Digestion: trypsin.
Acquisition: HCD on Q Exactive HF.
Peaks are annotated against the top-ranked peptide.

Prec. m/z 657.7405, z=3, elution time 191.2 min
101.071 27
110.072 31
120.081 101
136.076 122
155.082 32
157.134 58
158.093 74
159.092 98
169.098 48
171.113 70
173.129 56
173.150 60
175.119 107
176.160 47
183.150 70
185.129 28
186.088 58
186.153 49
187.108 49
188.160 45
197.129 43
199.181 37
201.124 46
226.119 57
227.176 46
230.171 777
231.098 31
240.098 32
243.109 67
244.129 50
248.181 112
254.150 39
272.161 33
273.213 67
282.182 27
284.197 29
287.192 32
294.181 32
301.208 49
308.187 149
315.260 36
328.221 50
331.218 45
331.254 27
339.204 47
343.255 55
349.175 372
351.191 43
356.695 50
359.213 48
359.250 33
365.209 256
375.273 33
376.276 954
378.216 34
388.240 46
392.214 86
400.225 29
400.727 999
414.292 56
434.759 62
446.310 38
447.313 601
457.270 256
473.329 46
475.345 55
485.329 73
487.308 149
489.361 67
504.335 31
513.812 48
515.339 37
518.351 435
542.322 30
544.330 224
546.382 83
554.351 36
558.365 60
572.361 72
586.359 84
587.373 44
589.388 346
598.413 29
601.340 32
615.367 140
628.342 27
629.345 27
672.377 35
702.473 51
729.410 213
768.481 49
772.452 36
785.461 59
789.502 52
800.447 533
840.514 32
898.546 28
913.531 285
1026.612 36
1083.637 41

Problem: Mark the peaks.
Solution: 376.276 y1 | 447.313 y2 | 518.351 y3 | 589.388 y4 | 702.473 y5 | 789.502 y6 | 287.192 b1 | 388.240 b2 | 487.308 b3 | 544.330 b4 | 615.367 b5 | 729.410 b6 | 800.447 b7 | 913.531 b8 | 1026.612 b9 | 1083.637 b10 | 359.250 y1-NH3 | 572.361 y4-NH3 | 587.373 a5 | 772.452 a7 | 226.119 int. GVS-H2O | 243.109 int. GAN | 244.129 int. GVS | 254.150 int. SLA-H2O | 272.161 int. SLA | 284.197 int. ILG | 230.171 tag ion

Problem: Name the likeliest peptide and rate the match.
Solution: {"[TMT6plex]-GTVGANAILGVSLAAAK[TMT6plex]": 0.99}

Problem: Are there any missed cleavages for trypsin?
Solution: There are none.

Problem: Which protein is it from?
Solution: phosphopyruvate hydratase (EMIHUDRAFT_465926, R1D5G4), residues 138 to 154 (not unique: other genes encoding it, 1).

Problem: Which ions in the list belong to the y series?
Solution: y1, y2, y3, y4, y5 and y6.